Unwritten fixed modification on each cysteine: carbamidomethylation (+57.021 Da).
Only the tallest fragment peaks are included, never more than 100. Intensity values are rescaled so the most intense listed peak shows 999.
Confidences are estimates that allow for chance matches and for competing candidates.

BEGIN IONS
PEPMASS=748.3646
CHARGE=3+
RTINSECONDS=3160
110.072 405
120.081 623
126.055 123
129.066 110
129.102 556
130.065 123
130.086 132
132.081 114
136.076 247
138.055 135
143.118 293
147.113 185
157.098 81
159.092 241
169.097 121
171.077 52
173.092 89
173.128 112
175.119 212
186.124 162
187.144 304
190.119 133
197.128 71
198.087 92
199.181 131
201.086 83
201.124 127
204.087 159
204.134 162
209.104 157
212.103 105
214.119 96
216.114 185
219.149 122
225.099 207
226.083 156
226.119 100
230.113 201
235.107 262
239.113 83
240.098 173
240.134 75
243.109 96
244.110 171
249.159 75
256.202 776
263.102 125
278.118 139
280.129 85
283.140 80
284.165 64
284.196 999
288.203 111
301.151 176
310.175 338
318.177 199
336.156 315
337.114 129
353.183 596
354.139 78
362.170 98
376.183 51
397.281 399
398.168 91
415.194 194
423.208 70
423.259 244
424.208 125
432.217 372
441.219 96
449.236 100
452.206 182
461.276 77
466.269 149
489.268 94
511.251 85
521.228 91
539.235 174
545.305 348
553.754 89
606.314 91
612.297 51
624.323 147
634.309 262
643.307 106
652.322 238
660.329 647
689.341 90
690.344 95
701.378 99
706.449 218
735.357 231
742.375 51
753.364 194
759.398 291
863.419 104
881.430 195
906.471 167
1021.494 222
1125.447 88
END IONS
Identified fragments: 110.072 = Imm-H, 120.081 = Imm-F, 129.102 = y1-H2O, 130.086 = y1-NH3, 147.113 = y1, 159.092 = Imm-W, 186.124 = y2-H2O, 204.134 = y2, 216.114 = a2, 244.110 = b2, 301.151 = y3-NH3, 318.177 = y3, 362.170 = internal VDF, 415.194 = y4-NH3, 424.208 = a4, 432.217 = y4, 441.219 = b8(2+), 452.206 = b4, 511.251 = y9(2+), 521.228 = b5-H2O, 539.235 = b5, 545.305 = y5, 553.754 = b10-NH3(2+), 624.323 = a6, 634.309 = b6-H2O, 643.307 = y6-NH3, 652.322 = b6, 660.329 = y6, 735.357 = b7-H2O, 742.375 = parent-H2O(3+), 753.364 = b7, 759.398 = y7, 863.419 = b8-H2O, 881.430 = b8, 906.471 = y8, 1021.494 = y9
Top hit: GWAHSITQQNVDFVDLNNGK
Probability: 0.99
Other contenders: none
Precursor mass error: -2.1 ppm
Matched intensity: 43%
Backbone bonds with an ion: 15 of 19
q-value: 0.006
Neutral mass: 2242.072 Da
Stretches of unproven order: G1-W2, A3-H4, Q9-V11

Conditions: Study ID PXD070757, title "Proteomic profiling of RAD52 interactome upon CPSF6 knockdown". The biological source of the sample is Homo sapiens. Experimental condition: strain: HEK293T; material: cells; genotype: control shRNA; treatment: RAD52-FLAG bait; extract: anti-FLAG immunoprecipitation. Protease for the digest: trypsin. Acquisition: HCD on Q Exactive.